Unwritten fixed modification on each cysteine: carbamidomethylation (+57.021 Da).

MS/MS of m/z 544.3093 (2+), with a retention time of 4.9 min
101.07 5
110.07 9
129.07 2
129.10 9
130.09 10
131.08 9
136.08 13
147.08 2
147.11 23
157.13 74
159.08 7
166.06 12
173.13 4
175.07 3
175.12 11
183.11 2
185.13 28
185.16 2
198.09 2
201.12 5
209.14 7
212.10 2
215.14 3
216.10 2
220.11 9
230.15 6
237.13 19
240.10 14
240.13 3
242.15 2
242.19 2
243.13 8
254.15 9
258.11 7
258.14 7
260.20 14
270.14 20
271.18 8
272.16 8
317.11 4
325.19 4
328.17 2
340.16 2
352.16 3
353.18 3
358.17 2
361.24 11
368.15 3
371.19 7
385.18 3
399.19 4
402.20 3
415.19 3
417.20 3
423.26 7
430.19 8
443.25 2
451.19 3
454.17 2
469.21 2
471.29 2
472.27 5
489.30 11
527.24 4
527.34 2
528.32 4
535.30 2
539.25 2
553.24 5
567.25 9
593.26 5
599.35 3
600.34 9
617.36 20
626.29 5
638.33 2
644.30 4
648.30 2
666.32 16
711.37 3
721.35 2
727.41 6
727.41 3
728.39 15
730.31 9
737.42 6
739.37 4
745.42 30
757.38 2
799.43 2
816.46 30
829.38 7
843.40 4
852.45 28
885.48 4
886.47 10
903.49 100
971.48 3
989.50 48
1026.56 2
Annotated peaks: 147.11 y1; 260.20 y2; 361.24 y3; 489.30 y4; 617.36 y5; 745.42 y6; 816.46 y7; 903.49 y8; 185.13 b2; 272.16 b3; 129.10 y1-H2O; 130.09 y1-NH3; 242.19 y2-H2O; 471.29 y4-H2O; 472.27 y4-NH3; 599.35 y5-H2O; 600.34 y5-NH3; 727.41 y6-H2O; 728.39 y6-NH3; 799.43 y7-NH3; 885.48 y8-H2O; 886.47 y8-NH3; 443.25 y8-H2O²⁺; 254.15 b3-H2O; 325.19 b4-H2O; 157.13 a2; 535.30 parent-H2O²⁺; 131.08 internal SA-CO; 159.08 internal SA; 173.13 internal LS-CO; 183.11 internal LS-H2O; 201.12 internal LS; 215.14 internal TL; 340.16 internal QQT-H2O; 358.17 internal QQT; 415.19 internal SAQQ; 101.07 immonium Q
Likeliest peptide: ALSAQQQTLK, very high, 99%
PTMs: none; Chemical formula: C46H82N14O16; Theoretical neutral mass: 1086.6033 Da; Precursor error: +0.7 ppm; Explained intensity: 54%; Backbone bonds with an ion: 8 of 9; Neutral mass: 1086.604 Da

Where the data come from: enzyme=trypsin. The spectra were recorded on Orbitrap Fusion Lumos.